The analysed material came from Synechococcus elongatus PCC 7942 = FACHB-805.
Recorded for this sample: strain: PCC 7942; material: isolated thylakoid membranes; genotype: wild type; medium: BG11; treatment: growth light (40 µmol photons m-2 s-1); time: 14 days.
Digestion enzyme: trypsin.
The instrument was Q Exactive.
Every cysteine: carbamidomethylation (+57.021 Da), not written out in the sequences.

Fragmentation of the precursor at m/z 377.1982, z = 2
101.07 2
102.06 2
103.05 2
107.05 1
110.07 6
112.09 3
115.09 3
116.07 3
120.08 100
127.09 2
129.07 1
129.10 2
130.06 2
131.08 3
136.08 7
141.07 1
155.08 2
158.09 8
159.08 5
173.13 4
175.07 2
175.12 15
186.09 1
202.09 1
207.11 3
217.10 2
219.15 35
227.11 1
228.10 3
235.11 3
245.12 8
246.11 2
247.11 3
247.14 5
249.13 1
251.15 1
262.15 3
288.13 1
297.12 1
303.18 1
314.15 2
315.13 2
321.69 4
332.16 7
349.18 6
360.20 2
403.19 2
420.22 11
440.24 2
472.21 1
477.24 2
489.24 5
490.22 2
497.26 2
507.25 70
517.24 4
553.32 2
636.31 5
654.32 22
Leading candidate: VFSASSR
Reliability: very high
Mods: none
Calculated mass: 752.3817 Da
Error: +0.2 ppm
Share of listed intensity explained: 82%
Backbone bonds with an ion: 6 of 6
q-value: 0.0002
Protein: Cell shape-determining protein MreB (mreB, Q31RI7)
Protein's organism: Synechococcus elongatus
Annotated peaks: imm R-NH3 = 112.09 | imm F = 120.08 | internal SA-CO = 131.08 | internal SA-H2O = 141.07 | y(1)-NH3+ = 158.09 | internal SA = 159.08 | internal SS = 175.07 | y(1)+ = 175.12 | internal FS-CO = 207.11 | internal FS-H2O = 217.10 | a(2)+ = 219.15 | internal SAS-H2O = 228.10 | internal FS = 235.11 | y(2)-NH3+ = 245.12 | internal SAS = 246.11 | b(2)+ = 247.14 | y(2)+ = 262.15 | y(3)-NH3+ = 332.16 | y(3)+ = 349.18 | y(4)-NH3+ = 403.19 | y(4)+ = 420.22 | y(5)-H2O+ = 489.24 | y(5)-NH3+ = 490.22 | y(5)+ = 507.25 | y(6)-H2O+ = 636.31 | y(6)+ = 654.32